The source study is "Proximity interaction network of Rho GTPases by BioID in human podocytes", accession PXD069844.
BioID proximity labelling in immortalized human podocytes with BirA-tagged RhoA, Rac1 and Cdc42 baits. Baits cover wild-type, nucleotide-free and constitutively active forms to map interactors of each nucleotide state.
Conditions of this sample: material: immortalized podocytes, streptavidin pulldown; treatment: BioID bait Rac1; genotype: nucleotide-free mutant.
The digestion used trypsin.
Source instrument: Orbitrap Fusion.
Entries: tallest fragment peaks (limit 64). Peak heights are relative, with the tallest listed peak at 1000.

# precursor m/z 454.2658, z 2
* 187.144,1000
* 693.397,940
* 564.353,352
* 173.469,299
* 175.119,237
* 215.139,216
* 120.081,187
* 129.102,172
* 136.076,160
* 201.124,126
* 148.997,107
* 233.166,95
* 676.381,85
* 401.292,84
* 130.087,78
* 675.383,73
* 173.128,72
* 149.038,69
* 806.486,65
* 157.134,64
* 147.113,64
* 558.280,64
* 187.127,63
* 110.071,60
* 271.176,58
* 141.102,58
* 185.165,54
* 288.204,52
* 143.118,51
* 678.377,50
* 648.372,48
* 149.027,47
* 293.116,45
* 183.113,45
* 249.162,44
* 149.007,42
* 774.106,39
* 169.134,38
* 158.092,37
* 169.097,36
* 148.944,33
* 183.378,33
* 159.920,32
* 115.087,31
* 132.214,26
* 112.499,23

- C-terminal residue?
  R (arginine).

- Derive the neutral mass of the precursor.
  Mass (neutral) 906.517 Da, computed as (m/z − 1.00728) × 2.

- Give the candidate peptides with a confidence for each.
  TLEYLIR
Confidence: 95%

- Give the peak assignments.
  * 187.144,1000 a2
* 693.397,940 y5
* 564.353,352 y4
* 173.469,299 ?
* 175.119,237 y1
* 215.139,216 b2
* 120.081,187 ?
* 129.102,172 ?
* 136.076,160 imm Y
* 201.124,126 ?
* 148.997,107 ?
* 233.166,95 ?
* 676.381,85 ?
* 401.292,84 y3
* 130.087,78 ?
* 675.383,73 y5-H2O
* 173.128,72 ?
* 149.038,69 ?
* 806.486,65 y6
* 157.134,64 ?
* 147.113,64 ?
* 558.280,64 ?
* 187.127,63 ?
* 110.071,60 ?
* 271.176,58 y2-NH3
* 141.102,58 ?
* 185.165,54 ?
* 288.204,52 y2
* 143.118,51 ?
* 678.377,50 ?
* 648.372,48 ?
* 149.027,47 ?
* 293.116,45 EY internal
* 183.113,45 ?
* 249.162,44 ?
* 149.007,42 ?
* 774.106,39 ?
* 169.134,38 ?
* 158.092,37 y1-NH3
* 169.097,36 ?
* 148.944,33 ?
* 183.378,33 ?
* 159.920,32 ?
* 115.087,31 ?
* 132.214,26 ?
* 112.499,23 ?

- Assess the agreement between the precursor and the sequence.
  Error in ppm: -0.5 (calculated m/z 454.2660).

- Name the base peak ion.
  The signal at m/z 187.144 corresponds to a2, namely the first 2 residues (TL), charge 1+, minus CO.

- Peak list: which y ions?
  y1, y2, y3, y4, y5 and y6.

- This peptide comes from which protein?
  Rho GTPase-activating protein 31 (ARHGAP31, Q2M1Z3), residues 145 to 151 (other genes whose proteins hold it: 3).